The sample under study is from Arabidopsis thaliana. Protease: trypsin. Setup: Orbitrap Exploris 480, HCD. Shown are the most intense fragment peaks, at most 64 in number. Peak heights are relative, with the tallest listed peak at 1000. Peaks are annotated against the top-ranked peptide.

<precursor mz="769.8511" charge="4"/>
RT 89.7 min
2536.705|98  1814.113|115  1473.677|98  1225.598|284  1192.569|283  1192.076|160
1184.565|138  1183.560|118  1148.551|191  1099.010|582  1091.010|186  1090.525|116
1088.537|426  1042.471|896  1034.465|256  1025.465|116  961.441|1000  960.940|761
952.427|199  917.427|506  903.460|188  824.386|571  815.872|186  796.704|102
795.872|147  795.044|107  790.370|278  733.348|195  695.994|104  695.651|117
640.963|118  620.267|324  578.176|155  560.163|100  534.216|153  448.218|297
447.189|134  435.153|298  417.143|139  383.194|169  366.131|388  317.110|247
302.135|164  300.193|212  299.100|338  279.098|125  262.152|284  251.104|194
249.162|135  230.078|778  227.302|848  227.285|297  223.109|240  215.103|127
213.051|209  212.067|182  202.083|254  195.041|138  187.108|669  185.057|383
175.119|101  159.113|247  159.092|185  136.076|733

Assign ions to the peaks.
* 175.119 = y1+
* 262.152 = y2+
* 448.218 = y4+
* 620.267 = y6+
* 733.348 = y7+
* 790.370 = y8+
* 903.460 = y9+
* 1088.537 = y11+
* 1225.598 = y12+
* 795.872 = y15++
* 824.386 = y16++
* 917.427 = y17++
* 960.940 = y18++
* 640.963 = y18+++
* 1042.471 = y19++
* 1099.010 = y20++
* 1148.551 = y21++
* 1192.076 = y22++
* 795.044 = y22+++
* 230.078 = b2+
* 317.110 = b3+
* 815.872 = y16-NH3++
* 952.427 = y18-NH3++
* 1183.560 = y22-NH3++
* 212.067 = b2-H2O+
* 213.051 = b2-NH3+
* 299.100 = b3-H2O+
* 578.176 = b5-NH3+
* 202.083 = a2+
* 159.113 = internal-VS-CO
* 187.108 = internal-VS
* 215.103 = internal-DV
* 223.109 = internal-SY-CO
* 251.104 = internal-SY
* 279.098 = internal-YD
* 300.193 = internal-SVL
* 302.135 = internal-DVS
* 366.131 = internal-SYD
* 136.076 = imm(Y)
* 159.092 = imm(W)
* 961.441 = y18++ isotope
* 1192.569 = y22++ isotope

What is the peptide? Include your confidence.
DNSYDVSVLYSWGNNHHGQLGLGDGESR [99%]

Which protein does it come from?
Regulator of chromosome condensation (RCC1) family protein (C24_LOCUS21845, A0A5S9Y3Q2), residues 221 to 248; the same sequence is also encoded elsewhere (other genes: 4).

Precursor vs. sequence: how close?
The theoretical value, m/z 769.8500, yields a relative error of +1.5 ppm.

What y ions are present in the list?
y1, y2, y4, y6, y7, y8, y9, y11, y12, y15, y16, y17, y18, y19, y20, y21 and y22.